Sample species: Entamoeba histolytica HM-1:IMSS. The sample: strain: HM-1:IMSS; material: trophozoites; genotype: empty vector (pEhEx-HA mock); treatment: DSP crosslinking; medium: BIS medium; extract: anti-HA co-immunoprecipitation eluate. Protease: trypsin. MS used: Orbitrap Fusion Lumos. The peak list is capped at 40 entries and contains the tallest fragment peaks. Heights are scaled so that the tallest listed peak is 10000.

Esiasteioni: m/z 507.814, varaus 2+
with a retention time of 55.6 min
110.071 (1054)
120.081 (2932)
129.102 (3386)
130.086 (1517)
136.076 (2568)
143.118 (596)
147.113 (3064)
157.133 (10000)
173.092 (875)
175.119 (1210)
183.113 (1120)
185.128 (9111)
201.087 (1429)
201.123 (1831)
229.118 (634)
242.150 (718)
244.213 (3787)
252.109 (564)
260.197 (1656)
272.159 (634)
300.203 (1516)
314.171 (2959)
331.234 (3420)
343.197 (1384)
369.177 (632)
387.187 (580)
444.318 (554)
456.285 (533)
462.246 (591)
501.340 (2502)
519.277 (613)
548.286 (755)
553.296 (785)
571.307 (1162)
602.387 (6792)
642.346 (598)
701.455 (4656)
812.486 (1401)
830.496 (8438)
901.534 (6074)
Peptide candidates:
1. LAEVTGIALK - confident
Formula: C46H83N11O14 | Calculated monoisotopic mass: 1013.6121 Da | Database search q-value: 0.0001 | Species: Entamoeba histolytica
Identified fragments: 129.102 [y1-H2O+] | 130.086 [y1-NH3+] | 147.113 [y1+] | 157.133 [a2+] | 173.092 [AE-CO internal] | 183.113 [VT-H2O internal] | 185.128 [b2+] | 201.087 [AE internal] | 201.123 [VT internal] | 229.118 [EV internal] | 242.150 [GIA internal] | 260.197 [y2+] | 272.159 [TGI internal] | 314.171 [b3+] | 331.234 [y3+] | 343.197 [TGIA internal] | 387.187 [EVTG internal] | 444.318 [y4+] | 501.340 [y5+] | 553.296 [b6-H2O+] | 571.307 [b6+] | 602.387 [y6+] | 701.455 [y7+] | 812.486 [y8-H2O+] | 830.496 [y8+] | 901.534 [y9+]